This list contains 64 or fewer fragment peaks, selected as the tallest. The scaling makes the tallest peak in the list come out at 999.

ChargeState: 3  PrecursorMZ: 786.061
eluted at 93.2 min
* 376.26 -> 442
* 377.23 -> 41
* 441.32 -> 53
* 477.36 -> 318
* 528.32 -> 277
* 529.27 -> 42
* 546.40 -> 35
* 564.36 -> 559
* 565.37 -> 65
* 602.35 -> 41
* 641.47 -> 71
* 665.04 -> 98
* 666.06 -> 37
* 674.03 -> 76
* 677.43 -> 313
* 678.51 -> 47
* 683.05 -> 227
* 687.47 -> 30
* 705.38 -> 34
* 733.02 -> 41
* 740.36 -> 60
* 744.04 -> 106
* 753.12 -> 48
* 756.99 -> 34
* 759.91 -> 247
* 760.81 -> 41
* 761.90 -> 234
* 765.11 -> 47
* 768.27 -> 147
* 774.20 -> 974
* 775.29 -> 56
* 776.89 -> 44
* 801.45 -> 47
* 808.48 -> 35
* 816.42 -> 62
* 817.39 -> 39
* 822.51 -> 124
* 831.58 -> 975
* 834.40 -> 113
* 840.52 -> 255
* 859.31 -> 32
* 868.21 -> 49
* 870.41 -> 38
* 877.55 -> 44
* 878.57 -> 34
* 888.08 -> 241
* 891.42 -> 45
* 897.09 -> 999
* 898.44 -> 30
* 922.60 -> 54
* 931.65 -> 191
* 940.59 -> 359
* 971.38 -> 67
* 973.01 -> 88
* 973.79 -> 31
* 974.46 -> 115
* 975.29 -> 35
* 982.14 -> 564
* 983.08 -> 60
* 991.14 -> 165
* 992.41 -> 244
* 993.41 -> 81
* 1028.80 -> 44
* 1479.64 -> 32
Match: AASADSTTEGTPADGFTVLSTK[TMT6plex], very strong
Modified residues: a TMT 6/10/11-plex tag on K22
Bonds covered: 9 of 21
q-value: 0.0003
From protein: Core histone macro-H2A.1 (MACROH2A1, O75367)
Protein positions: 168-189
Organism: Homo sapiens
Order not shown by the fragments: A1-T8, P12-F16, T17-V18
What each peak is: 376.26: y(1), 377.23: y(1) isotope, 477.36: y(2), 546.40: y(3)-H2O, 564.36: y(3), 565.37: y(3) isotope, 674.03: y(11)-H2O++, 677.43: y(4), 678.51: y(4) isotope, 683.05: y(11)++, 705.38: b(8), 740.36: b(16)++, 761.90: y(13)++, 816.42: b(9)-H2O, 817.39: b(9)-H2O isotope, 831.58: b(18)-H2O++, 834.40: b(9), 840.52: b(18)++, 877.55: y(6), 888.08: b(19)-H2O++, 891.42: b(10), 897.09: b(19)++, 931.65: b(20)-H2O++, 940.59: b(20)++, 974.46: b(11)-H2O, 975.29: b(11)-H2O isotope, 982.14: b(21)-H2O++, 991.14: b(21)++, 992.41: b(11), 993.41: b(11) isotope, 1479.64: b(16)

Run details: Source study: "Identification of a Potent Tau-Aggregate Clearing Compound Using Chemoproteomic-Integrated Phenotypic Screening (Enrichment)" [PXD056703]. The specimen is from Homo sapiens. Recorded for this sample: strain: SH-SY5Y; material: cell lysate; extract: streptavidin enrichment of probe-labelled proteins. The proteins had been digested by trypsin. MS/MS on Orbitrap Fusion Lumos, fragmentation by CID. Low-resolution MS/MS; allow 0.5 m/z on fragment masses.